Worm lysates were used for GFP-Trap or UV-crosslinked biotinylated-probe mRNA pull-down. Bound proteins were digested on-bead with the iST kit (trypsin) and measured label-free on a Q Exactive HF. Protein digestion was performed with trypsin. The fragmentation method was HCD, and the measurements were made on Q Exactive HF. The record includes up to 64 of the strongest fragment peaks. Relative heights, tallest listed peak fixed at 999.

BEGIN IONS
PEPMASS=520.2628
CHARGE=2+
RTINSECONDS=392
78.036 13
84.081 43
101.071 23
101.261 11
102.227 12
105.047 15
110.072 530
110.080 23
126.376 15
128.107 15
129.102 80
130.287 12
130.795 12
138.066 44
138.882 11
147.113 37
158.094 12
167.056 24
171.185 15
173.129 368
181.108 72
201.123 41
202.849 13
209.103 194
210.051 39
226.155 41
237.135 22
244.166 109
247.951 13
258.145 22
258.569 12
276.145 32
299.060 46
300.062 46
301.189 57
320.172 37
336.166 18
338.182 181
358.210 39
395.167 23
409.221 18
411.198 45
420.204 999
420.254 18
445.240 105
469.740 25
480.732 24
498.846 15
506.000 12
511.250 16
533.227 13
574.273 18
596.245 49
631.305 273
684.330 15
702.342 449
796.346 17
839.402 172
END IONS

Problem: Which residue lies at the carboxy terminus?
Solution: The residue is lysine (K).

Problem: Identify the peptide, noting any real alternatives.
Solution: TVHAGESGGPK
Conf.: 99%

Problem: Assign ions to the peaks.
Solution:
84.081: K-NH3 immonium
110.072: H immonium
129.102: y1-H2O
147.113: y1
173.129: a2
181.108: internal HA-CO
201.123: b2
209.103: internal HA
226.155: y2-H2O
237.135: internal VH
244.166: y2
301.189: y3
320.172: b3-H2O
338.182: b3
358.210: y4
395.167: internal HAGE
409.221: b4
411.198: y9-H2O++
420.204: y9++
445.240: y5
469.740: y10++
631.305: y7
684.330: y8-H2O
702.342: y8
839.402: y9

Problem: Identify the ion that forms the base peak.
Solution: The peak at m/z 420.204 belongs to y9++, i.e. the last 9 residues (HAGESGGPK), charge 2+.